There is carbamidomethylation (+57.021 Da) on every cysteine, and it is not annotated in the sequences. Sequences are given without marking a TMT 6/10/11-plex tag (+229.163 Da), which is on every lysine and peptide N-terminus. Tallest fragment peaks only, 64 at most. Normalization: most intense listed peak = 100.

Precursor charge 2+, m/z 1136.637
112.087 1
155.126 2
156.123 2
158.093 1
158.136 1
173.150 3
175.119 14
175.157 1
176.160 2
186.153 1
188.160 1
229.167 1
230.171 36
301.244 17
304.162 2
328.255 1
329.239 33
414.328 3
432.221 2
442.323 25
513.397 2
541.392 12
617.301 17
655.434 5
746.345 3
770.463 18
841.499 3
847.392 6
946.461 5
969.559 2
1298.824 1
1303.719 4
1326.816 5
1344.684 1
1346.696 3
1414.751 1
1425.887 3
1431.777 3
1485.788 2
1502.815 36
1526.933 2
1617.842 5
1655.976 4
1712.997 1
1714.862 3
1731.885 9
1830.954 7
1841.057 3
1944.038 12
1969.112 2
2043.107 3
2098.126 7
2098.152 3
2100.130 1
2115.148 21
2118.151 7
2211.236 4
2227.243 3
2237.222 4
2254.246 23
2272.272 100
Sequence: VLVNDAQKVTEGQQER
Conf.: 0.99
Next best: none close
PTMs: only the fixed ones; Chemical formula: C91[13C]8H168N26[15N]2O32; Theoretical neutral mass: 2271.2589 Da; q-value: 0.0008; Observed mass: 2271.259 Da; Order not shown by the fragments: none
Peaks accounted for:
precursor 2272.272
cleaved tag 230.171
y11 1502.815
b1 329.239
b2 442.323
b5 770.463
y5 617.301
a1 301.244
y1 175.119
b3 541.392
y15 1944.038
y13 1731.885
y14 1830.954
y7 847.392
y8 946.461
b8 1326.816
y12 1617.842
b4 655.434
y9 1303.719
b11 1655.976
y10 1431.777
b9 1425.887
y6 746.345
b15 2098.152
a2 414.328
b6 841.499
y13-NH3 1714.862
b13 1841.057
a3 513.397
y11-NH3 1485.788
b7 969.559
b14 1969.112
y3 432.221
b10 1526.933
y2 304.162
a8 1298.824
b12 1712.997
y1-NH3 158.093
imm. R-NH3 112.087
y10-NH3 1414.751

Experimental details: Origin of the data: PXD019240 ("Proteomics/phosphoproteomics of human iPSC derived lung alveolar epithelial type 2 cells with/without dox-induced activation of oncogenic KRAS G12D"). The sample analysed here came from Homo sapiens. Sample conditions: strain: iPSC line with NKX2-1 GFP and SFTPC tdTomato reporters; material: iPSC-derived alveolar epithelial type 2 cells; genotype: doxycycline-inducible KRAS G12D in AAVS1; extract: whole proteome; tmt mix: doxycycline vs vehicle. Enzyme used for proteolysis: trypsin. Source instrument: Q Exactive HF-X. Fragment m/z values are singly charged equivalents where a charge could be assigned, and as recorded otherwise.